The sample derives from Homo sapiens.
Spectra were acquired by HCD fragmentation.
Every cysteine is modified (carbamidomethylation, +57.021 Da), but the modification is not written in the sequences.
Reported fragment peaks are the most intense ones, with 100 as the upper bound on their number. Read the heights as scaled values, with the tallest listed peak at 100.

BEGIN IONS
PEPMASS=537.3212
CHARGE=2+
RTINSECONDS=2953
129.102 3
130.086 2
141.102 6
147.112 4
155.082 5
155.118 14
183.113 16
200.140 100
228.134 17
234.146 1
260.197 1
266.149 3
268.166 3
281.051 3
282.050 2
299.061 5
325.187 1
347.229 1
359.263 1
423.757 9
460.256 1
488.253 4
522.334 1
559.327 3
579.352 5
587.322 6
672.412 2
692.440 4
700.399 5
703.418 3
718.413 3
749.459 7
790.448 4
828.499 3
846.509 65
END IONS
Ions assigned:
147.112,y1 +K
260.197,y2 +L
359.263,y3 +V
522.334,y4 +Y
579.352,y5 +G
692.440,y6 +L
749.459,y7 +G
846.509,y8 +P
423.757,y8^2
228.134,b2 +NI
325.187,b3 +P
129.102,y1-18
130.086,y1-17
200.140,a2
155.082,internal PG
268.166,internal IPG
488.253,internal PGLGY
587.322,internal PGLGYV
Peptide call: NIPGLGYVLK
Estimated confidence: 99%
Monoisotopic mass: 1072.6281 Da; Error: -0.2 ppm; Explained intensity: 76%; From protein: Disintegrin and metalloproteinase domain-containing protein 30 (ADAM30, Q9UKF2); Protein positions: 391-400; Taxon: Homo sapiens; Precursor neutral mass: 1072.628 Da; Order taken from the database: N1-I2